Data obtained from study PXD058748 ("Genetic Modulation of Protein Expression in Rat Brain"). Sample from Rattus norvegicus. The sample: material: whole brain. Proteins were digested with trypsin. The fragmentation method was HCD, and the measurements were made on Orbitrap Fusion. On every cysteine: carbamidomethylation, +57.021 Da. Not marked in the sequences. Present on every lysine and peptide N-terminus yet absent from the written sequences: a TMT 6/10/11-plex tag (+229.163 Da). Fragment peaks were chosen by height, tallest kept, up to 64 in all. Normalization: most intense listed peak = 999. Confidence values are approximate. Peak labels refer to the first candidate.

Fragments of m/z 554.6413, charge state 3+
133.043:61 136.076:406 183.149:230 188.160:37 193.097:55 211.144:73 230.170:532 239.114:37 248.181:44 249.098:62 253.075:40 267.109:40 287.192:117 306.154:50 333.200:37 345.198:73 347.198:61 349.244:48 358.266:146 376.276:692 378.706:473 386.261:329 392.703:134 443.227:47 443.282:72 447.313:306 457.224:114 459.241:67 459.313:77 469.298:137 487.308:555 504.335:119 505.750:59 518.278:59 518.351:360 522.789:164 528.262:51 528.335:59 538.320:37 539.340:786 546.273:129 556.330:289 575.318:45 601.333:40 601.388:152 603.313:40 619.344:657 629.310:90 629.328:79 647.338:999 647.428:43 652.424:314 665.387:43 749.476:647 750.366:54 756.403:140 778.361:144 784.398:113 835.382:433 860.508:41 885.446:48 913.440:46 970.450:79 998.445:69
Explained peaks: 133.043 (C(cam) immonium), 136.076 (Y immonium), 183.149 (PL-CO internal), 211.144 (PL internal), 230.170 (cleaved tag), 239.114 (HE-CO internal), 249.098 (HE-H2O internal), 267.109 (HE internal), 287.192 (b1), 358.266 (a2), 376.276 (y1), 386.261 (b2), 392.703 (b5++), 457.224 (b6++), 459.313 (a3), 469.298 (b3-H2O), 487.308 (b3), 505.750 (b7++), 539.340 (y2), 619.344 (a4), 629.328 (b4-H2O), 647.338 (b4), 652.424 (y3), 749.476 (y4), 756.403 (a5), 784.398 (b5), 860.508 (y5-H2O), 885.446 (a6), 913.440 (b6)
Peptide call: GVTCHEPLYK, probability 0.99
Calculated mass: 1660.9013 Da; Share of listed intensity explained: 66%; Bonds covered: 9 of 9; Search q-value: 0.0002; Protein's organism: Rattus norvegicus; Neutral mass: 1660.902 Da; Residues the ladder does not order: none